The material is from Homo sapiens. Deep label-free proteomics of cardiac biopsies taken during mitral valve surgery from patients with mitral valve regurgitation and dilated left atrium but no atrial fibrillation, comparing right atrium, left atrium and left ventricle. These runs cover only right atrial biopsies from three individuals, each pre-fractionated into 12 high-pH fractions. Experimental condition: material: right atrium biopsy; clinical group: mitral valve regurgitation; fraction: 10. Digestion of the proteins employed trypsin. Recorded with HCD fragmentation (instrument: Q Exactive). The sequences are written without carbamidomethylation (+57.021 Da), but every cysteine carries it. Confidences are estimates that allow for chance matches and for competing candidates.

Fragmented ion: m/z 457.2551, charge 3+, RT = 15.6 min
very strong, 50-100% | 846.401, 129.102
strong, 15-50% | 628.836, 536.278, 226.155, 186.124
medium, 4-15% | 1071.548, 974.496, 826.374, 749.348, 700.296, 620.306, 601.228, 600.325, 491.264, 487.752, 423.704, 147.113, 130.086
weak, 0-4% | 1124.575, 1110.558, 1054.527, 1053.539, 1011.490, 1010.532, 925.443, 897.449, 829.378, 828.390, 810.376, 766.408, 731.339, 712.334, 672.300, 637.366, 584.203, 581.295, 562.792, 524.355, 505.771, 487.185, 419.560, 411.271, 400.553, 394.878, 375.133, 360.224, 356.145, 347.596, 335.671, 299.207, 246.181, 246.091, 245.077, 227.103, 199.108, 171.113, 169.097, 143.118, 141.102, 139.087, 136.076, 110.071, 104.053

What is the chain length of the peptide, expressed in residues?
Residues: 12.

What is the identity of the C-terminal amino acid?
Lysine, K.

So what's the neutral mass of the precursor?
1368.743 Da; that is (m/z − 1.00728) times 3.

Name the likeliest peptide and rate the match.
- LGKPKPEEMNVK, confident

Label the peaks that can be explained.
147.113 (y1) | 246.181 (y2) | 360.224 (y3) | 491.264 (y4) | 620.306 (y5) | 749.348 (y6) | 846.401 (y7) | 423.704 (y7++) | 974.496 (y8) | 487.752 (y8++) | 1071.548 (y9) | 536.278 (y9++) | 600.325 (y10++) | 400.553 (y10+++) | 628.836 (y11++) | 419.560 (y11+++) | 171.113 (b2) | 299.207 (b3) | 524.355 (b5) | 1010.532 (b9) | 505.771 (b9++) | 1124.575 (b10) | 562.792 (b10++) | 129.102 (y1-H2O) | 130.086 (y1-NH3) | 731.339 (y6-H2O) | 828.390 (y7-H2O) | 829.378 (y7-NH3) | 1053.539 (y9-H2O) | 1054.527 (y9-NH3) | 141.102 (b3-H2O++) | 143.118 (a2) | 186.124 (internal GK) | 199.108 (internal PE-CO) | 226.155 (internal KP) | 227.103 (internal PE) | 246.091 (internal MN) | 356.145 (internal PEE) | 375.133 (internal EMN) | 411.271 (internal GKPK) | 487.185 (internal PEEM) | 581.295 (internal PKPEE) | 601.228 (internal PEEMN) | 700.296 (internal PEEMNV) | 712.334 (internal PKPEEM) | 104.053 (imm. M)